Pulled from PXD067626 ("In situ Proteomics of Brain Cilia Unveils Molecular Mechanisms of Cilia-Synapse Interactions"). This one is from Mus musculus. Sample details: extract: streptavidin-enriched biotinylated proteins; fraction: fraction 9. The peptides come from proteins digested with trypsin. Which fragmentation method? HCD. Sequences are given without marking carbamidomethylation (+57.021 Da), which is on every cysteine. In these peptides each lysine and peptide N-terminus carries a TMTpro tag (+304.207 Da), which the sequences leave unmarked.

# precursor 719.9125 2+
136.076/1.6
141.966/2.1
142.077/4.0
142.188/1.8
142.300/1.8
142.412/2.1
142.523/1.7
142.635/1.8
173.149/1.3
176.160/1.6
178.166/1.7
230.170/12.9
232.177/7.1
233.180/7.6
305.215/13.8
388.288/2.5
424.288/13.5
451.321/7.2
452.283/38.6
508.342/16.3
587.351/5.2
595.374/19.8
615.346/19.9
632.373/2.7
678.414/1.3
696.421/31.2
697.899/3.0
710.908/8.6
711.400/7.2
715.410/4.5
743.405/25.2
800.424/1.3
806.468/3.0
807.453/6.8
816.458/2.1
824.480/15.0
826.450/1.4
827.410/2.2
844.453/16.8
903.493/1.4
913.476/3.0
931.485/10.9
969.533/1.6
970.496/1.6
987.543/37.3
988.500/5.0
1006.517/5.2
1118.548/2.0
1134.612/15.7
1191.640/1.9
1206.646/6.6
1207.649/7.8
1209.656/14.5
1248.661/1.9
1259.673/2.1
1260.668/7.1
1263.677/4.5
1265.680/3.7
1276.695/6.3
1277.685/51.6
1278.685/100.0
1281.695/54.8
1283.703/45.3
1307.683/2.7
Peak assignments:
Imm-Y 136.08
intact tag 305.22
a1 424.29
y1 451.32
b1 452.28
y2 508.34
a2 587.35
y3 595.37
b2 615.35
y4-H2O 678.41
y4 696.42
p-H2O 2+ 710.91
p-NH3 2+ 711.40
a3 715.41
b3 743.41
y5-H2O 806.47
y5-NH3 807.45
a4 816.46
y5 824.48
b4-H2O 826.45
b4 844.45
a5 903.49
b5-H2O 913.48
b5 931.49
y6-H2O 969.53
b6-H2O 970.50
y6 987.54
b6 988.50
Sequence: FYQTSGK - 99%
Theoretical neutral mass: 1437.8113 Da; Share of listed intensity explained: 45%; Bonds covered: 6 of 6; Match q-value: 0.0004; From protein: Ceramide synthase 2 (Cers2, Q924Z4); Residues: 87-93; Taxon: Mus musculus; Measured neutral mass: 1437.810 Da; Termini: one end was not made by the enzyme; Stretches of unproven order: none